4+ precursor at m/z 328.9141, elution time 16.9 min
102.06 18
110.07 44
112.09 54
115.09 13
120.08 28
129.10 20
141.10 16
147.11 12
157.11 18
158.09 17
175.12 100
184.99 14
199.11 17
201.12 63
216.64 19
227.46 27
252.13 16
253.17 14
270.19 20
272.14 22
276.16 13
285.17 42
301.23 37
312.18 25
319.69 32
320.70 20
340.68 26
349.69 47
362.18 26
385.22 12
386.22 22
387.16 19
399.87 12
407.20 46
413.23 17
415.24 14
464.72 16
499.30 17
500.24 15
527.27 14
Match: DLRN(deam)DEHTRR [confident]
Error: -0.5 ppm
Explained intensity: 63%
Backbone bonds with an ion: 8 of 9
Precursor neutral mass: 1311.627 Da
Residues whose order the peaks leave open: T8-R9
Explained peaks:
102.06,imm(E)
110.07,imm(H)
112.09,imm(R-NH3)
157.11,y(1)-H2O
158.09,y(1)-NH3
175.12,y(1)
201.12,a(2)
216.64,y(3)^2
270.19,int(LR)
272.14,int(RN(deam))
276.16,y(4)-H2O^2
285.17,y(4)^2
340.68,y(5)-H2O^2
349.69,y(5)^2
362.18,y(8)^3
385.22,b(3)
387.16,int(RN(deam)D)
399.87,y(9)^3
407.20,y(6)^2
415.24,y(3)-NH3
464.72,y(7)^2

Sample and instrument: Sample source (organism): Homo sapiens. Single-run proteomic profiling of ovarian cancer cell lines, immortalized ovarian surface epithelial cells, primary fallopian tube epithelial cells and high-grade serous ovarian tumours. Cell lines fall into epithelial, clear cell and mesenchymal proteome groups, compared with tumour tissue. Recorded for this sample: material: high-grade serous ovarian tumour tissue; clinical group: high-grade serous ovarian cancer. The digestion used trypsin. Spectra were acquired by HCD fragmentation.